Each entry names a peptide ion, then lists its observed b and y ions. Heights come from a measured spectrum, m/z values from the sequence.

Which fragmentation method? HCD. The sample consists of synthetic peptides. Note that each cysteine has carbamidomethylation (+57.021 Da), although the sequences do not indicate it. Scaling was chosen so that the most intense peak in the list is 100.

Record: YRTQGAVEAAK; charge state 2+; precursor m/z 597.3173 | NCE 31
1047.522, 83 [b(10)+]
976.485, 69 [b(9)+]
905.448, 83 [b(8)+]
874.463, 15 [y(9)+]
776.405, 40 [b(7)+]
677.337, 24 [b(6)+]
645.357, 7 [y(7)+]
549.278, 5 [b(4)+]
524.265, 6 [b(10)++]
488.746, 21 [b(9)++]
453.227, 33 [b(8)++]
418.230, 18 [y(4)+]
388.706, 9 [b(7)++]
320.172, 8 [b(2)+]
289.187, 56 [y(3)+]
218.150, 65 [y(2)+]
147.113, 100 [y(1)+]

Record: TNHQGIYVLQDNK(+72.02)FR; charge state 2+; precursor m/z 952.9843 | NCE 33
1552.812, 32 [y(12)+]
1424.753, 100 [y(11)+]
1367.732, 16 [y(10)+]
1254.648, 63 [y(9)+]
1091.584, 31 [y(8)+]
992.516, 35 [y(7)+]
902.460, 5 [y(14)++]
879.432, 20 [y(6)+]
845.439, 12 [y(13)++]
814.384, 5 [b(7)+]
751.373, 14 [y(5)+]
651.321, 20 [b(6)+]
636.346, 39 [y(4)+]
538.237, 11 [b(5)+]
481.215, 14 [b(4)+]
353.157, 33 [b(3)+]
322.187, 7 [y(2)+]
175.119, 18 [y(1)+]

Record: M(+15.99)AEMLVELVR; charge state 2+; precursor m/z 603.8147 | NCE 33
1059.587, 28 [y(9)+]
988.550, 67 [y(8)+]
859.507, 100 [y(7)+]
728.466, 55 [y(6)+]
615.382, 58 [y(5)+]
592.247, 2 [b(5)+]
516.314, 31 [y(4)+]
479.163, 7 [b(4)+]
430.257, 2 [y(7)++]
387.271, 13 [y(3)+]
348.122, 44 [b(3)+]
274.187, 6 [y(2)+]
219.080, 49 [b(2)+]
175.119, 45 [y(1)+]

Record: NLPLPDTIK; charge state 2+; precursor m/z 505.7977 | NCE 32
783.461, 100 [y(7)+]
686.408, 10 [y(6)+]
573.324, 99 [y(5)+]
476.271, 1 [y(4)+]
392.234, 26 [y(7)++]
361.245, 7 [y(3)+]
325.187, 3 [b(3)+]
287.166, 2 [y(5)++]
260.197, 1 [y(2)+]
228.134, 17 [b(2)+]
147.113, 3 [y(1)+]

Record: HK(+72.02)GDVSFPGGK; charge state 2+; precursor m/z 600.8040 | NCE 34
1063.542, 15 [y(10)+]
1054.495, 3 [b(10)+]
863.426, 26 [y(9)+]
843.400, 19 [b(7)+]
806.404, 3 [y(8)+]
696.331, 12 [b(6)+]
691.377, 4 [y(7)+]
609.299, 6 [b(5)+]
592.309, 9 [y(6)+]
510.231, 7 [b(4)+]
505.277, 9 [y(5)+]
358.208, 100 [y(4)+]
338.182, 40 [b(2)+]
261.156, 15 [y(3)+]
204.134, 17 [y(2)+]
147.113, 13 [y(1)+]

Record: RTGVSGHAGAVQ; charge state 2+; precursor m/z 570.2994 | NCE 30
993.522, 4 [b(11)+]
894.454, 7 [b(10)+]
823.417, 2 [b(9)+]
766.395, 5 [b(8)+]
695.358, 10 [b(7)+]
558.299, 3 [b(6)+]
497.265, 52 [b(11)++]
447.731, 100 [b(10)++]
445.241, 2 [y(5)+]
414.246, 2 [b(4)+]
412.212, 33 [b(9)++]
383.701, 10 [b(8)++]
374.203, 2 [y(4)+]
348.183, 10 [b(7)++]
246.145, 5 [y(2)+]
147.076, 8 [y(1)+]

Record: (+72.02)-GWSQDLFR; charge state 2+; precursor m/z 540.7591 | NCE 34
951.468, 3 [y(7)+]
765.389, 100 [y(6)+]
678.357, 30 [y(5)+]
646.247, 2 [b(5)+]
550.298, 32 [y(4)+]
435.271, 28 [y(3)+]
403.161, 3 [b(3)+]
383.198, 1 [y(6)++]
322.187, 15 [y(2)+]
316.129, 19 [b(2)+]
175.119, 28 [y(1)+]
130.050, 3 [b(1)+]

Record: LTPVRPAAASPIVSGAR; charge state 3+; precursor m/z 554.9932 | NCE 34
1096.611, 12 [y(12)+]
964.557, 5 [b(10)+]
877.525, 2 [b(9)+]
857.484, 1 [y(9)+]
806.488, 1 [b(8)+]
786.447, 3 [y(8)+]
775.444, 5 [y(16)++]
724.920, 100 [y(15)++]
699.415, 22 [y(7)+]
676.394, 2 [y(14)++]
626.860, 1 [y(13)++]
602.362, 13 [y(6)+]
489.278, 33 [y(5)+]
393.727, 1 [y(8)++]
390.210, 16 [y(4)+]
350.211, 14 [y(7)++]
303.178, 3 [y(3)+]
246.156, 1 [y(2)+]
215.139, 13 [b(2)+]
175.119, 7 [y(1)+]

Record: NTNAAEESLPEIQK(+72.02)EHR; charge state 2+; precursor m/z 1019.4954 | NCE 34
1708.850, 4 [y(14)+]
1637.813, 14 [y(13)+]
1566.776, 16 [y(12)+]
1437.733, 15 [y(11)+]
1308.691, 25 [y(10)+]
1221.659, 12 [y(9)+]
1108.575, 100 [y(8)+]
962.474, 4 [y(16)++]
882.479, 11 [y(6)+]
769.395, 9 [y(5)+]
641.337, 5 [y(4)+]
601.258, 3 [b(6)+]
554.791, 3 [y(8)++]
472.215, 7 [b(5)+]
441.220, 6 [y(3)+]
401.178, 17 [b(4)+]
330.141, 4 [b(3)+]
312.178, 15 [y(2)+]
216.098, 26 [b(2)+]
175.119, 16 [y(1)+]